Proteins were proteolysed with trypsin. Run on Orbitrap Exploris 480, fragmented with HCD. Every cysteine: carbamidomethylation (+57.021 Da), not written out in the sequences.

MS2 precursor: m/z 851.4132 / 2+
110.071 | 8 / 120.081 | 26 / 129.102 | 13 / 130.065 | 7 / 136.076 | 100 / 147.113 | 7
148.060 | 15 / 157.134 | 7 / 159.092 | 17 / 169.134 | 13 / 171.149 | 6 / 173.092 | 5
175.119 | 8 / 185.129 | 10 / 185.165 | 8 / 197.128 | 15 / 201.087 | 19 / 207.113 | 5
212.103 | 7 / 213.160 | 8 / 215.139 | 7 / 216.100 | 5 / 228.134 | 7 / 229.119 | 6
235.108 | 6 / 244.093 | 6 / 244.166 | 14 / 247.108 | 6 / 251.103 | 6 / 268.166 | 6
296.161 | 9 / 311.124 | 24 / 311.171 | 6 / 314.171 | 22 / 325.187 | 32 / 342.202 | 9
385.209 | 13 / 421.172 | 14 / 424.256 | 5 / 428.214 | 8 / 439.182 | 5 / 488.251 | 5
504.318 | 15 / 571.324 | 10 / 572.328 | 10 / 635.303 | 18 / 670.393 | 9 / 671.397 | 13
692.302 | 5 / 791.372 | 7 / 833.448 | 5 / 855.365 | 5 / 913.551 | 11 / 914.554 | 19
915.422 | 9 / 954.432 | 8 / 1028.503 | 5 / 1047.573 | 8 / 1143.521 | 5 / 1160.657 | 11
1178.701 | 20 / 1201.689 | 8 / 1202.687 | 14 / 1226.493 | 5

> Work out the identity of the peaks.
y1 +E at 148.060, y2 +Y at 311.124, y3 +Q at 439.182, y5 +PV at 635.303, b3 +VVD at 314.171, b7 at 791.372, b8 +Y at 954.432, y3-H2O at 421.172, b3-H2O at 296.161, a2 at 171.149, int. PVQ at 325.187, int. PVQY at 488.251, imm Y at 136.076, imm W at 159.092

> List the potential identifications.
VVDYAGWYLPVQYE
Confidence in the match: 98%

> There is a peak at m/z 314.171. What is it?
The identity of the m/z 314.171 peak is b3: the first 3 residues (VVD), charge 1+.

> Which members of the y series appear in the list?
y1, y2, y3 and y5.

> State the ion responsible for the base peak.
That peak, m/z 136.076, is imm Y: the immonium ion of tyrosine.